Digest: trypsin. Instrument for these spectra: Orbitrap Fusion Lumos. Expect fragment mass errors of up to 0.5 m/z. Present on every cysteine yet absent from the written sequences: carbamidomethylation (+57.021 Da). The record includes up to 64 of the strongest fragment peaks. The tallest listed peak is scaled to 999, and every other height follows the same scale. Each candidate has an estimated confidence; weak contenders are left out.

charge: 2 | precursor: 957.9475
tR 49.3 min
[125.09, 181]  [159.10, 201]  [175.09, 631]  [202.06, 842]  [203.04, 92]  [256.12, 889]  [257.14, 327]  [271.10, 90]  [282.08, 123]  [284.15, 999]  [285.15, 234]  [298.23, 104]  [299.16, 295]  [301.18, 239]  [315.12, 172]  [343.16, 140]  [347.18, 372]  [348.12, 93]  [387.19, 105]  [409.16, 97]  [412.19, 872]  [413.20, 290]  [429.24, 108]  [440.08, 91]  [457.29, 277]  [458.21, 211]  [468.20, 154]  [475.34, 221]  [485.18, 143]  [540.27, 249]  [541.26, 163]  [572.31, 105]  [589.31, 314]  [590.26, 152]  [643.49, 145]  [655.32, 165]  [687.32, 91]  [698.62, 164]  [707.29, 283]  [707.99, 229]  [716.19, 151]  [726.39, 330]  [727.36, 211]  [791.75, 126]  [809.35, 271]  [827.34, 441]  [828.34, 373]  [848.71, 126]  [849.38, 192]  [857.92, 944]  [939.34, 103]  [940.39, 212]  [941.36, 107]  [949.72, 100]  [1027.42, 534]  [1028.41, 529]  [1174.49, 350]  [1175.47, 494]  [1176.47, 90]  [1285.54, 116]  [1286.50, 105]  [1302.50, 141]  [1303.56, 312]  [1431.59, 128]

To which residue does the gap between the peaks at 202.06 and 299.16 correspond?
The peaks are 97.10 apart, matching proline (P) with residue mass 97.05.

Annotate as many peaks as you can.
175.09 (y1); 347.18 (y3); 475.34 (y4); 589.31 (y5); 726.39 (y6); 827.34 (y7); 1027.42 (y9); 1174.49 (y10); 1302.50 (y11); 202.06 (b2); 299.16 (b3); 485.18 (b4); 572.31 (y5-NH3); 1285.54 (y11-NH3); 282.08 (b3-NH3); 468.20 (b4-NH3); 271.10 (a3); 457.29 (a4 or y4-H2O); 809.35 (y7-H2O or y13++); 159.10 (imm(W)); 590.26 (y5 iso1); 1286.50 (y11-NH3 iso1)

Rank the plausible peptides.
  SNPWQQFAETHNKGDR (confident)

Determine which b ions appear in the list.
b2, b3 and b4.

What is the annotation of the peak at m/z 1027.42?
The ion y9 accounts for m/z 1027.42: the last 9 residues (AETHNKGDR), charge 1+.

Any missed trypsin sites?
1 missed, following K13.